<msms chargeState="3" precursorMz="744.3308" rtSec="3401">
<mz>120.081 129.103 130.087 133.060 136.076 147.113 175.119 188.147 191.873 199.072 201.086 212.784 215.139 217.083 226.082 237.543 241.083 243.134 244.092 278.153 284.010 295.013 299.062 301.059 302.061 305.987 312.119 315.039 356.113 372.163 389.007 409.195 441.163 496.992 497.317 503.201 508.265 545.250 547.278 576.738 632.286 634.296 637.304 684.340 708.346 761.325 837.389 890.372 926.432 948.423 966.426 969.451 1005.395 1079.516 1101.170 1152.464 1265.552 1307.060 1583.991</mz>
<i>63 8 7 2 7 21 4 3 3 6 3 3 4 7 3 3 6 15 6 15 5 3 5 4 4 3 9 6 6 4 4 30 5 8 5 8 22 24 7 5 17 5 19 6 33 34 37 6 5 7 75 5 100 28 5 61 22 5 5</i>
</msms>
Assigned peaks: b9+ at 1005.395, y8+ at 966.426, imm. F at 120.081, b10+ at 1152.464, y7+ at 837.389, b7+ at 761.325, y6+ at 708.346, y3+ at 409.195, y9+ at 1079.516, b5+ at 545.250, y4+ at 508.265, b11+ at 1265.552, y1+ at 147.113, y5+ at 637.304, b6+ at 632.286, y2+ at 278.153, internal IE at 243.134, b9++ at 503.201, y1-H2O+ at 129.103, y1-NH3+ at 130.087, y8-H2O+ at 948.423, internal SE at 217.083, internal SE-H2O at 199.072, b8+ at 890.372, b10++ at 576.738, internal IE-CO at 215.139, b7-H2O++ at 372.163, internal EA at 201.086
Interpretation: REGAMSEEDFIEEAEVMMK
Estimated confidence: 0.99
Competing matches: none in contention
Mods: none | Elemental formula: C92H147N23O35S3 | Theoretical neutral mass: 2229.9592 Da | Precursor mass error: +5.1 ppm | Matched intensity: 82% | Species: Homo sapiens | Neutral mass: 2229.971 Da

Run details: The biological material was derived from Homo sapiens. For these spectra the fragmentation method was HCD.